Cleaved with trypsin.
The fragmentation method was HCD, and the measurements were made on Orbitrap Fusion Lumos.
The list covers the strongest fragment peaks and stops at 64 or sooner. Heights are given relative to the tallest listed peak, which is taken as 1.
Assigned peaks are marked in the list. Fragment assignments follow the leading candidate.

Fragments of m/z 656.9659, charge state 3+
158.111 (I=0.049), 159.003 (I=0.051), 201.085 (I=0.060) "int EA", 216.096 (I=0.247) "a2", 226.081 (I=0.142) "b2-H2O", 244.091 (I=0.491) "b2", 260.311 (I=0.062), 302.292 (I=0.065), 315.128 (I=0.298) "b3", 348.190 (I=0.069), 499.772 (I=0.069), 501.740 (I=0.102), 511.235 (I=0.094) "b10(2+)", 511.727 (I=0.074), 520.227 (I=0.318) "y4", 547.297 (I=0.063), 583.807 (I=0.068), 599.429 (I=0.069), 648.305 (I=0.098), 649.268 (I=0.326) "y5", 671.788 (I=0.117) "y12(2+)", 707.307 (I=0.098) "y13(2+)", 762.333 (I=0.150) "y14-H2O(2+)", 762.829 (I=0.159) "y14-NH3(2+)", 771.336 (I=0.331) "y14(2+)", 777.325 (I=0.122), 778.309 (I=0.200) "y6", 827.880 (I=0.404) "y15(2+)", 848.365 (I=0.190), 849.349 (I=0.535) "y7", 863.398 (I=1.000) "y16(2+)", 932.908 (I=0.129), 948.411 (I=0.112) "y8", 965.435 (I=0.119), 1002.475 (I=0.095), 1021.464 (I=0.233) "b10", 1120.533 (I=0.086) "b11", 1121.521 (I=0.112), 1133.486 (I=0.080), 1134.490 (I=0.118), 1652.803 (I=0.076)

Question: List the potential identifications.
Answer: {"NEAIQAAHDAVAQ(deam)EGQC(cam)R": "fairly high"}

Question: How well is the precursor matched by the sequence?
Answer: The expected m/z is 656.9658, making the error +0.2 ppm.